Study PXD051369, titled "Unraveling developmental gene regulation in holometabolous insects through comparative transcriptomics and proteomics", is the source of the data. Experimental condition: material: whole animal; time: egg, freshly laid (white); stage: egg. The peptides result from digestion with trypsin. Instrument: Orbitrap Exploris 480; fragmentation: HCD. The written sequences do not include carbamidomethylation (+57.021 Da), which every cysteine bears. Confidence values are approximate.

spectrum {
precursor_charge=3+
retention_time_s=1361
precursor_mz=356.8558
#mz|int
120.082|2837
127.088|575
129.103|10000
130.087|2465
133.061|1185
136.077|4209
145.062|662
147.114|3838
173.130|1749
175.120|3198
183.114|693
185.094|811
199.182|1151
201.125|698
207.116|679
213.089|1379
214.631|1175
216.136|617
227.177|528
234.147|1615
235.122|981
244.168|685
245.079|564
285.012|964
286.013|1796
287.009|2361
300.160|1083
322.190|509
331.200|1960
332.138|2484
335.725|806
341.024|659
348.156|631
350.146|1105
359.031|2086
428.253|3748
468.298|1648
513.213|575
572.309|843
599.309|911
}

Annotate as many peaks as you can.
m/z 147.11: y1
m/z 234.15: y2
m/z 331.20: y3
m/z 428.25: y4
m/z 214.63: y4++
m/z 235.12: b2
m/z 350.15: b3
m/z 513.21: b4
m/z 129.10: y1-H2O
m/z 130.09: y1-NH3
m/z 216.14: y2-H2O
m/z 332.14: b3-H2O
m/z 136.08: imm(Y)

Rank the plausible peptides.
{"HPDYKPPSK": "99%"}

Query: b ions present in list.
b2, b3 and b4.

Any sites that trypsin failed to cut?
No missed sites.

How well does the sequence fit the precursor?
Calc. m/z 356.8539, error +5.2 ppm.